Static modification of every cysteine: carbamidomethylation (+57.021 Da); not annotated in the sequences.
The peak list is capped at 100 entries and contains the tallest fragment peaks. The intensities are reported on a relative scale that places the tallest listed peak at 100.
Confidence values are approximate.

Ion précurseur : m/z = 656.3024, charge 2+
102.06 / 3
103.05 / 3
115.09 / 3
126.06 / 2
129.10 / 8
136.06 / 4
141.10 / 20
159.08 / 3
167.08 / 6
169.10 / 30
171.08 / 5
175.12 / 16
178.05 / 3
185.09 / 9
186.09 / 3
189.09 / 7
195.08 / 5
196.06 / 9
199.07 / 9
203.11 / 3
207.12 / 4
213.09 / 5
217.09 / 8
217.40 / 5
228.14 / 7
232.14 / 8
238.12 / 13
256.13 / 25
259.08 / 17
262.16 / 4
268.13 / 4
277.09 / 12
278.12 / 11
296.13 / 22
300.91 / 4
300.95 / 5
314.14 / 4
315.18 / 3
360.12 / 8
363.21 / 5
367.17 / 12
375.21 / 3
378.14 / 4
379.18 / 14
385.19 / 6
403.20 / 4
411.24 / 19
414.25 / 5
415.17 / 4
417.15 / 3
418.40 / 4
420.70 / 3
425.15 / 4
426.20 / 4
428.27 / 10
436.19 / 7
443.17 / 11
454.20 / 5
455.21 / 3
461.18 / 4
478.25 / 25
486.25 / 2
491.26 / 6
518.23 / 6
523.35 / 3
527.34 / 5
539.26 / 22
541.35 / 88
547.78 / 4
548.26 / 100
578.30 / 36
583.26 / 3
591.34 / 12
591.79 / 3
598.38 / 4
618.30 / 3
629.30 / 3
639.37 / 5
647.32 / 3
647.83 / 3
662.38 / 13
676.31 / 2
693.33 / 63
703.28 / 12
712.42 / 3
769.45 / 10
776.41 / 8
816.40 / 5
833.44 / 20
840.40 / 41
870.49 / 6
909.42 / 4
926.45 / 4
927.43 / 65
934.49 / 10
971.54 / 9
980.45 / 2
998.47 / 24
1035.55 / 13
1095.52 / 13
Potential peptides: {"ESPASFN[Deamidated]SQTSR": "very high, 99%"}
Molecular formula: C53H82N16O23; Theoretical neutral mass: 1310.5739 Da; Precursor mass error: +12.5 ppm; Intensity explained: 53%; Bonds covered: 10 of 11; Source protein: Nitroreductase family protein (RAK27_17615, A0AAW9JVB8); Protein positions: 39-50; Protein's organism: Carnobacterium maltaromaticum; Neutral mass: 1310.590 Da; Order not fixed by the main ion series: E1-S2
What each peak is: 102.06 a1 | 141.10 internal PA-CO | 159.08 internal AS | 167.08 internal SP-H2O | 169.10 internal PA | 175.12 y1 | 185.09 internal SP | 189.09 a2 | 199.07 b2-H2O | 217.09 b2 | 238.12 internal SPA-H2O | 256.13 internal SPA | 262.16 y2 | 296.13 b3-H2O | 314.14 b3 | 363.21 y3 | 367.17 b4-H2O | 403.20 internal PASF | 420.70 y7^2 | 454.20 b5-H2O | 455.21 y8-H2O^2 | 491.26 y4 | 518.23 internal PASFN[Deamidated] | 539.26 y10-H2O^2 | 548.26 y10^2 | 578.30 y5 | 693.33 y6 | 840.40 y7 | 909.42 y8-H2O | 927.43 y8 | 980.45 y9-H2O | 998.47 y9 | 1095.52 y10

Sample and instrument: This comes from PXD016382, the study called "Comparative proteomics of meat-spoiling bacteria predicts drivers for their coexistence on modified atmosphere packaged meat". Conditions of this sample: material: bacterial cells; medium: meat simulation medium; time: exponential growth phase. Cleavage enzyme: trypsin. Instrument used: Q Exactive HF-X. Fragmentation used: HCD.